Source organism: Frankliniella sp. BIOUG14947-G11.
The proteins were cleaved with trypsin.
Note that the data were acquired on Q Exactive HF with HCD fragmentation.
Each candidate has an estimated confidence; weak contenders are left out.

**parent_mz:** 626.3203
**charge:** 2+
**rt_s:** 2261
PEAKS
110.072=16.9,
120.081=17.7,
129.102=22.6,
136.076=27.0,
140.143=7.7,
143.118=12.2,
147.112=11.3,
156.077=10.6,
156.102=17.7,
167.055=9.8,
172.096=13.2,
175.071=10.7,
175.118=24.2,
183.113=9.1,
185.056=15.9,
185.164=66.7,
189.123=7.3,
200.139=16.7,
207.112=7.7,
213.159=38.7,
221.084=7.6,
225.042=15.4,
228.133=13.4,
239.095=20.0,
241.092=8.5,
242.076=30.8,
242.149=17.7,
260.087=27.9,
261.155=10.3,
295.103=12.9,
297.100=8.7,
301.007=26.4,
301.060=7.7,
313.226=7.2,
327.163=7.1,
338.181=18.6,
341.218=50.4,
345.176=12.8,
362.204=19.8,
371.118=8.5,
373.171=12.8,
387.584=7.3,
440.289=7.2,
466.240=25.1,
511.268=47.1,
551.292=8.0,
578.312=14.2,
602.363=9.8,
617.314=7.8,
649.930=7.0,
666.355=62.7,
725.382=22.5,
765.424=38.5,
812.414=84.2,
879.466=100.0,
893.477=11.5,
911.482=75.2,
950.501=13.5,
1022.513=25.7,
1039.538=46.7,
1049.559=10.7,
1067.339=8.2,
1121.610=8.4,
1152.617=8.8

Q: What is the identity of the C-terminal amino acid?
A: Arginine (R).

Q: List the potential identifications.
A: DSGLNVK[+72.0211]QYR (fairly high, 90%)

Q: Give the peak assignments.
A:
136.08 imm. Y
175.07 a2
175.12 y1
185.06 b2-H2O
242.08 b3-H2O
260.09 b3
338.18 y2
345.18 a4
373.17 b4
466.24 y3
617.31 prec-H2O²⁺
666.36 y4
765.42 y5
879.47 y6

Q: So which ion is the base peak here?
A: m/z 879.466 is labelled y6, which refers to the last 6 residues (NVKQYR), charge 1+.

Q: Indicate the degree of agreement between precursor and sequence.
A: Theoretical m/z 626.3200; mass error +0.4 ppm.

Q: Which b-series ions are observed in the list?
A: b3 and b4.